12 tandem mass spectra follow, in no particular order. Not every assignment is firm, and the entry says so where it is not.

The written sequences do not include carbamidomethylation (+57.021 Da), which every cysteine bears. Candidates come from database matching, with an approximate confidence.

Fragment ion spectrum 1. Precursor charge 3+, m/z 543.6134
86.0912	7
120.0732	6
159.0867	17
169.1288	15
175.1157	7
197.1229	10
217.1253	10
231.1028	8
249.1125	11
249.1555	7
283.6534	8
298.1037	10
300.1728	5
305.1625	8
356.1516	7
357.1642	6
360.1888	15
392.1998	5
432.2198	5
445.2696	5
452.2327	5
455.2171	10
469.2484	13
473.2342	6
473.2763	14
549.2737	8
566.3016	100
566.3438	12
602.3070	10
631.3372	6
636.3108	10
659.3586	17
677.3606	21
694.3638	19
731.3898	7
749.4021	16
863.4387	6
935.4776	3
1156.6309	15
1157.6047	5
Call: EFPVYLWQPFFR
P(correct): 99%
Molecular formula: C84H109N17O17 | Calculated monoisotopic mass: 1627.8187 Da | Protein match: Protein Niban 1 (NIBAN1, Q9BZQ8) | Organism: Homo sapiens | Neutral mass: 1627.818 Da
Peaks accounted for: 175.1157: y1, 283.6534: y4++, 305.1625: y2-NH3, 356.1516: b3-H2O, 360.1888: internal PVY, 432.2198: y6-NH3++, 452.2327: y3-NH3, 455.2171: b4-H2O, 469.2484: y3, 473.2342: b4, 549.2737: y4-NH3, 566.3016: y4, 636.3108: b5, 694.3638: y5, 731.3898: b6-H2O, 935.4776: b7

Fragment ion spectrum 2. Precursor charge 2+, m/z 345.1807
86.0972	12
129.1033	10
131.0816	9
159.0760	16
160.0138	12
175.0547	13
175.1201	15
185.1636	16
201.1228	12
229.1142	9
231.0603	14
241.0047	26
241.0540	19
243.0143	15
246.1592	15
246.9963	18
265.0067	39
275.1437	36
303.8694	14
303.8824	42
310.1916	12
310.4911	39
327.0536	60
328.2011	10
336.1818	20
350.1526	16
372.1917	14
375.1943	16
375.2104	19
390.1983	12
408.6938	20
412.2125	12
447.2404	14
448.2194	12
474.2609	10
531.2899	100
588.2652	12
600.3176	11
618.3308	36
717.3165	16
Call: ASGVEAR
P(correct): 99%
Molecular formula: C27H48N10O11 | Calculated monoisotopic mass: 688.3504 Da | Protein match: Endoplasmic reticulum resident protein 29 (ERP29, P30040) | Organism: Homo sapiens | Neutral mass: 688.347 Da
Peaks accounted for: 131.0816: a2, 159.0760: b2, 175.1201: y1, 246.1592: y2, 336.1818: p-H2O++, 375.1943: y3, 474.2609: y4, 531.2899: y5, 600.3176: y6-H2O, 618.3308: y6

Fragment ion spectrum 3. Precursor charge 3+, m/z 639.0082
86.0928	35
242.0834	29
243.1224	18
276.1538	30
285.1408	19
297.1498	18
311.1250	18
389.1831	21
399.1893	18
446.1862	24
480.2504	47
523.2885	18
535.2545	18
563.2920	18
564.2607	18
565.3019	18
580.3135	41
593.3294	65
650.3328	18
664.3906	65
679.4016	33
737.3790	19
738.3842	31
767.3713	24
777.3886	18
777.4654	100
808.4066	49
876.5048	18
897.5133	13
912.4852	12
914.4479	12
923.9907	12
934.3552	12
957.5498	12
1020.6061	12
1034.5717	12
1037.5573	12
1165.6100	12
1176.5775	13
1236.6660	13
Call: [Gln->pyro-Glu]-QLIQGGVAECVLALGFEK
P(correct): 90%
Molecular formula: C86H139N21O26S | Calculated monoisotopic mass: 1913.9921 Da | Protein match: Sterol carrier protein 2 (SCP2, P22307) | Organism: Homo sapiens | Neutral mass: 1914.003 Da
Peaks accounted for: 276.1538: y2, 480.2504: y4, 523.2885: b5, 563.2920: b6-NH3, 580.3135: b6, 593.3294: y5, 777.4654: y7, 876.5048: y8, 1165.6100: y10

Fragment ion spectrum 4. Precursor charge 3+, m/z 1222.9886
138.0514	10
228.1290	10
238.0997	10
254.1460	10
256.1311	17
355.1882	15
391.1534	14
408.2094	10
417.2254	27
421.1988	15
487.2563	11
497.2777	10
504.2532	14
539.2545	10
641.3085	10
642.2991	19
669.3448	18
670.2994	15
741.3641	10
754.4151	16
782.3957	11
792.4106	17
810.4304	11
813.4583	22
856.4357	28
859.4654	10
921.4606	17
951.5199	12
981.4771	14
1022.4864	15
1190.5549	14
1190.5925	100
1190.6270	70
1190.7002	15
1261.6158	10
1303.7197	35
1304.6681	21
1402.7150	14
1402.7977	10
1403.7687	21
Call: ATASLPEAEELIAPGTPIQFDIVLPATEFLDQNR
P(correct): 60%
Alternative assignments: something unlisted 40%
Neutral mass: 3665.944 Da
Peaks accounted for: 256.1311: internal PGT, 417.2254: y3, 504.2532: internal IQFD, 741.3641: b8, 792.4106: y6, 921.4606: y7, 981.4771: b10-H2O, 1022.4864: y8, 1190.5925: y10, 1402.7150: y12

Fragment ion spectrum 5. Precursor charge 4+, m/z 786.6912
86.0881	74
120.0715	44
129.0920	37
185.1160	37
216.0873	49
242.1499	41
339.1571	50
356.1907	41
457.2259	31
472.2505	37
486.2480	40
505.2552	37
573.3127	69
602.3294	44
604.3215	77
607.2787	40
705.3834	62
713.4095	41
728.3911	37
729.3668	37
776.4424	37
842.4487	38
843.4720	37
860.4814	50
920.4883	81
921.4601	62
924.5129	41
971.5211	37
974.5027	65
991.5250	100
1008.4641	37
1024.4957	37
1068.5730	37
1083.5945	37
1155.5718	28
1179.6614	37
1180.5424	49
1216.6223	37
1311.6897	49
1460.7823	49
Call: QLNYVQLEIDIKNEIIILANTTNTELK
P(correct): 60%
Alternative assignments: something unlisted 40%
Neutral mass: 3142.736 Da
Peaks accounted for: 242.1499: b2, 356.1907: b3, 604.3215: y5, 705.3834: y6, 713.4095: y13-H2O++, 729.3668: b6-NH3, 842.4487: b7-NH3, 991.5250: y9, 1083.5945: b9-H2O, 1216.6223: b10, 1311.6897: b11-H2O

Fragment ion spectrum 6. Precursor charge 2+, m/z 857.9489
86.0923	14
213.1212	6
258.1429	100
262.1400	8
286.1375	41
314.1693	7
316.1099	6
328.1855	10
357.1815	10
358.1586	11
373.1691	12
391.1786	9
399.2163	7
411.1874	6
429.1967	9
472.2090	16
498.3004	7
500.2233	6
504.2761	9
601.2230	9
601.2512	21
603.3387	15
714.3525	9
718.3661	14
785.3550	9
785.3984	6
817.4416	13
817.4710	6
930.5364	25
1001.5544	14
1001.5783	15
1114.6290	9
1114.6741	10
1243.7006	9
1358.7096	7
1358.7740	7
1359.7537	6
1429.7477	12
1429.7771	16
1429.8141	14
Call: VADLEQENALLKDEK
P(correct): 90%
Molecular formula: C73H123N19O28 | Calculated monoisotopic mass: 1713.8785 Da | Protein match: Unconventional myosin-Vb (MYO5B, Q9ULV0) | Organism: Homo sapiens | Neutral mass: 1713.883 Da
Peaks accounted for: 258.1429: a3, 286.1375: b3, 358.1586: internal DLE, 373.1691: y3-H2O, 391.1786: y3, 399.2163: b4, 429.1967: internal ADLE, 785.3550: b7, 930.5364: y8, 1429.7477: y12

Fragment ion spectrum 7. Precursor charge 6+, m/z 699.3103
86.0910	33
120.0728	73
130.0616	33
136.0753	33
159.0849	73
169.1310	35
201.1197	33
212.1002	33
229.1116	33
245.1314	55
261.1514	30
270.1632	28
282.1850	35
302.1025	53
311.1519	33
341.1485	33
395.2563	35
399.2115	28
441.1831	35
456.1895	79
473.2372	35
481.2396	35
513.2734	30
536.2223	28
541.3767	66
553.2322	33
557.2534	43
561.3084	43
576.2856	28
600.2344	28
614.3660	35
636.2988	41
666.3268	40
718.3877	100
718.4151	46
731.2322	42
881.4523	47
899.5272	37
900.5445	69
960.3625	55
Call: GCHESCLDEEVEGQGFCSGPGWDPVTGWGTPNFPALLK
P(correct): 60%
Alternative assignments: something unlisted 40%
Neutral mass: 4189.818 Da
Peaks accounted for: 541.3767: y5, 731.2322: b6, 899.5272: y8

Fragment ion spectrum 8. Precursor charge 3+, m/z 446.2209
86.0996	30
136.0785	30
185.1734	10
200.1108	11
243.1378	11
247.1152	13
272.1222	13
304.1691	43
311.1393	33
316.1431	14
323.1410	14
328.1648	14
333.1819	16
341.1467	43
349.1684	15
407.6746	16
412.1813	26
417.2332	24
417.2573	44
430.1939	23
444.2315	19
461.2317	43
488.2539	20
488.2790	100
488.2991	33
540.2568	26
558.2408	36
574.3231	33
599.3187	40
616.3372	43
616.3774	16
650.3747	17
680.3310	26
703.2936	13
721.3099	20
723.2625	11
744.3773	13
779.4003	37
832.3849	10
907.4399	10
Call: ETQAQYQALER
P(correct): 90%
Molecular formula: C56H89N17O21 | Calculated monoisotopic mass: 1335.6419 Da | Protein match: Neurabin-2 (PPP1R9B, Q96SB3) | Organism: Homo sapiens | Neutral mass: 1335.641 Da
Peaks accounted for: 341.1467: b3-H2O, 412.1813: b4-H2O, 430.1939: b4, 488.2790: y4, 616.3372: y5, 703.2936: b6-H2O, 721.3099: b6, 779.4003: y6

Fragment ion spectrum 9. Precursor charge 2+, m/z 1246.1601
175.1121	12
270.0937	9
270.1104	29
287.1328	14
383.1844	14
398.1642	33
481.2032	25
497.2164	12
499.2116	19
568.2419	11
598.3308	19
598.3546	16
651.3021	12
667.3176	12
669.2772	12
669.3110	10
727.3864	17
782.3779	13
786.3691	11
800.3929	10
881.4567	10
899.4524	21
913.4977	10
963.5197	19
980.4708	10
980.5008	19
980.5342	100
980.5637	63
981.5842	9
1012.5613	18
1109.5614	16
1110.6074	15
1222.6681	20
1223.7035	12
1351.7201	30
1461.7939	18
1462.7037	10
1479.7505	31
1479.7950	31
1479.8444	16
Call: VPGDQTSTIIQELEPGVEYFIR
P(correct): 90%
Molecular formula: C112H175N27O37 | Calculated monoisotopic mass: 2490.2642 Da | Protein match: Tenascin (TNC, P24821) | Organism: Homo sapiens | Neutral mass: 2490.306 Da
Peaks accounted for: 270.1104: internal PGD, 598.3308: y4, 667.3176: b7-H2O, 727.3864: y5, 786.3691: b8, 881.4567: b9-H2O, 899.4524: b9, 980.5342: y8, 1109.5614: y9, 1222.6681: y10, 1351.7201: y11, 1462.7037: y12-NH3, 1479.7505: y12

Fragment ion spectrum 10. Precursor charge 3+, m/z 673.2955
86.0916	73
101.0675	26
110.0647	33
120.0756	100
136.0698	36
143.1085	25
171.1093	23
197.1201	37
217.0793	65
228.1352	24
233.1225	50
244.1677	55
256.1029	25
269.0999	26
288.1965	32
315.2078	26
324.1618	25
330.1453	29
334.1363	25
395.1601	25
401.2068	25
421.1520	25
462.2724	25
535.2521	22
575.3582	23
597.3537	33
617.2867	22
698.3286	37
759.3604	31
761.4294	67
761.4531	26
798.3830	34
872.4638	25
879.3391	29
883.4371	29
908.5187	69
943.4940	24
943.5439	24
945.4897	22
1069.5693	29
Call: DEDPYCVACFGELFAPK
P(correct): 90%
Molecular formula: C90H128N20O29S2 | Calculated monoisotopic mass: 2016.8598 Da | Protein match: Four and a half LIM domains protein 3 (FHL3, Q13643) | Organism: Homo sapiens | Neutral mass: 2016.865 Da
Peaks accounted for: 217.0793: a2, 244.1677: y2, 315.2078: y3, 462.2724: y4, 575.3582: y5, 761.4294: y7, 879.3391: b7

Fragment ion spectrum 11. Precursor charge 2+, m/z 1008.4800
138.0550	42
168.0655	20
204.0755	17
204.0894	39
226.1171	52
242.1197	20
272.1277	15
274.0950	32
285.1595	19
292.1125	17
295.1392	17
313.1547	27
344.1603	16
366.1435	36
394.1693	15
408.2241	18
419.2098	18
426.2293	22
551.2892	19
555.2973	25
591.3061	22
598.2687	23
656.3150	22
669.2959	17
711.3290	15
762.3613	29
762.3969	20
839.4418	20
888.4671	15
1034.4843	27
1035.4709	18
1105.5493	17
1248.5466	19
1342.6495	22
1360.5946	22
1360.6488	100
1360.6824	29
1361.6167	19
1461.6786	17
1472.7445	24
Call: SPGALETPSAAGSQGNTASQGK
P(correct): 90%
Molecular formula: C81H134N26O34 | Calculated monoisotopic mass: 2014.9556 Da | Protein match: PALM2-AKAP2 fusion protein (PALM2AKAP2, Q9Y2D5) | Organism: Homo sapiens | Neutral mass: 2014.945 Da
Peaks accounted for: 226.1171: internal PGA, 295.1392: b4-H2O, 313.1547: b4, 408.2241: b5-H2O, 426.2293: b5, 591.3061: y6, 656.3150: b7, 762.3613: y8, 1034.4843: y11, 1342.6495: y15-H2O, 1360.6488: y15, 1461.6786: y16

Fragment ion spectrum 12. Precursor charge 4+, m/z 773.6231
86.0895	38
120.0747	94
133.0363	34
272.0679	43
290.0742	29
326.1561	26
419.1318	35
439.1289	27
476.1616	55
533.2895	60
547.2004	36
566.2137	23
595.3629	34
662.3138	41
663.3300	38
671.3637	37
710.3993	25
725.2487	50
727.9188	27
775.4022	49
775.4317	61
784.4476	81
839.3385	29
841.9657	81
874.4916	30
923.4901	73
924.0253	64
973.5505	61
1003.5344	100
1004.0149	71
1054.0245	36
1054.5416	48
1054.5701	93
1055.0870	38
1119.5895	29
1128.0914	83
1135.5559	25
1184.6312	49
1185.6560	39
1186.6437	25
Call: ECFGACLFTCYDLLRPDVVLETAWR
P(correct): 99%
Molecular formula: C138H207N35O40S3 | Calculated monoisotopic mass: 3090.4402 Da | Protein match: Clathrin heavy chain 1 (CLTC, Q00610) | Organism: Homo sapiens | Neutral mass: 3090.463 Da
Peaks accounted for: 272.0679: b2-H2O, 419.1318: b3-H2O, 439.1289: internal CYD, 476.1616: b4-H2O, 533.2895: y4, 547.2004: b5-H2O, 662.3138: y5, 671.3637: y11++, 725.2487: b6, 727.9188: y12++, 775.4022: y6, 775.4317: y13-H2O++, 784.4476: y13++, 841.9657: y14++, 874.4916: y7, 923.4901: y15++, 973.5505: y8, 1054.0245: y17++

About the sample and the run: Sampled organism(s): Homo sapiens. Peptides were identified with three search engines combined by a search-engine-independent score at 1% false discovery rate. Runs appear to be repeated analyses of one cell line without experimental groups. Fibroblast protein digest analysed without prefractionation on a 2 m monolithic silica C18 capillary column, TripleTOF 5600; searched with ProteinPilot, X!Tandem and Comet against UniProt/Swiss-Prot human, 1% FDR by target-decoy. The proteins underwent trypsin digestion. Note that the instrument was TripleTOF 5600.